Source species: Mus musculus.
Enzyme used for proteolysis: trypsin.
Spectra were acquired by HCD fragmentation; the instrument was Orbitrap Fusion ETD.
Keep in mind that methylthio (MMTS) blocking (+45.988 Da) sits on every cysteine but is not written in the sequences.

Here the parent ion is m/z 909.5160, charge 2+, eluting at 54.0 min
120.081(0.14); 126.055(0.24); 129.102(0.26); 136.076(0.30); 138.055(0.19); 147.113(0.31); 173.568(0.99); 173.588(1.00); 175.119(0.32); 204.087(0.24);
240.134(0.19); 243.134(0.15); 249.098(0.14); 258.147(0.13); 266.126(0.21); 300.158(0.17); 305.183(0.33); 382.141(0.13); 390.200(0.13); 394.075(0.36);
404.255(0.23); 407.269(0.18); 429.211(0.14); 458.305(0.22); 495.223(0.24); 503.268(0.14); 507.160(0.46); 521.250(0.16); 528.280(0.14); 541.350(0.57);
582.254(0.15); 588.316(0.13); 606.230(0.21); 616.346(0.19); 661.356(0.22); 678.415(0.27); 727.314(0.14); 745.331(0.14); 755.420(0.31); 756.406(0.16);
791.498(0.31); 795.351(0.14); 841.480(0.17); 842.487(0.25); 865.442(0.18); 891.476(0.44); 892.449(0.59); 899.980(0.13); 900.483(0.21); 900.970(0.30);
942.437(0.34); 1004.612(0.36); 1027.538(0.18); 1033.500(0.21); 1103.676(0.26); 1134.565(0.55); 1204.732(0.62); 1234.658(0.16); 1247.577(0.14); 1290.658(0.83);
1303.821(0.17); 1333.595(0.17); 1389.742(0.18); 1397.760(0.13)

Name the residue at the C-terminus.
Arginine, i.e. R.

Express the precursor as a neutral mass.
Multiplying (m/z − 1.00728) by 2 gives a neutral mass of 1817.017 Da.

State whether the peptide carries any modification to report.
The answer is no.

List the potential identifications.
LEGTNVTVNVLHPGIVR, almost certain

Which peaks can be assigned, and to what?
- y1, 175.119
- b2, 243.134
- b3, 300.158
- y5, 541.350
- y6, 678.415
- y7, 791.498
- y9, 1004.612
- b10, 1027.538
- y10, 1103.676
- y11, 1204.732
- y12, 1303.821